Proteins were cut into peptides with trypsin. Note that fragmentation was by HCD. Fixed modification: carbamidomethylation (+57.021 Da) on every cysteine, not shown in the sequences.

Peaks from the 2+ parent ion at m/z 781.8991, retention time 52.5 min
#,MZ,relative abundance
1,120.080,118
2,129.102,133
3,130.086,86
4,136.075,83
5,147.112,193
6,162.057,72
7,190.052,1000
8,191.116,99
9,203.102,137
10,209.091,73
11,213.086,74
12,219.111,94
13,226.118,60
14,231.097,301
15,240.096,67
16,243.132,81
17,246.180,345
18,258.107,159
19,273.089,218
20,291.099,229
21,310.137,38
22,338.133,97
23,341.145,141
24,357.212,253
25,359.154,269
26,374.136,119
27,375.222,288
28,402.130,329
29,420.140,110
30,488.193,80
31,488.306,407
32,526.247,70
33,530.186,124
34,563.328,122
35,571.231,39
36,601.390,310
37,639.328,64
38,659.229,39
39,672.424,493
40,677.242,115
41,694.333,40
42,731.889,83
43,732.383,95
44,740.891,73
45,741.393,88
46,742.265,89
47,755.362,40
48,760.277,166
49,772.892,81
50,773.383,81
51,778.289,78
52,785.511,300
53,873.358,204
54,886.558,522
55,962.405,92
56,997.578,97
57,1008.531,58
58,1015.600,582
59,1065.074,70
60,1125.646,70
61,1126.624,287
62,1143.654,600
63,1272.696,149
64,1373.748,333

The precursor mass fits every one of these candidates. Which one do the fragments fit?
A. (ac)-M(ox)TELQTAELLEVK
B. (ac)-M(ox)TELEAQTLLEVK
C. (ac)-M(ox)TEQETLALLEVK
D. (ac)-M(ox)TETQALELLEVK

C: (ac)-M(ox)TEQETLALLEVK. Matched b and y fragment ions: 12 for A, 12 for B, 18 for C and 12 for D.

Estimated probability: 99%
Peak labels: 190.052 -> b1, 1143.654 -> y10, 1015.600 -> y9, 886.558 -> y8, 672.424 -> y6, 488.306 -> y4, 246.180 -> y2, 1373.748 -> y12, 402.130 -> b3-H2O, 601.390 -> y5, 231.097 -> TE internal, 785.511 -> y7, 375.222 -> y3, 1126.624 -> y10-NH3, 359.154 -> TEQ internal, 357.212 -> y3-H2O, 291.099 -> b2, 273.089 -> b2-H2O, 873.358 -> b7-H2O, 147.112 -> y1, 760.277 -> b6-H2O, 258.107 -> EQ internal, 1272.696 -> y11, 341.145 -> TEQ-H2O internal, 203.102 -> TE-CO internal, 129.102 -> y1-H2O, 530.186 -> b4-H2O, 563.328 -> y10-H2O²⁺, 677.242 -> b5, 420.140 -> b3, 962.405 -> b8, 130.086 -> y1-NH3, 772.892 -> precursor-H2O²⁺, 773.383 -> precursor-NH3²⁺, 243.132 -> LE internal, 488.193 -> TEQE internal, 778.289 -> b6, 213.086 -> TE-H2O internal, 162.057 -> a1, 1125.646 -> y10-H2O, 240.096 -> EQ-H2O internal, 659.229 -> b5-H2O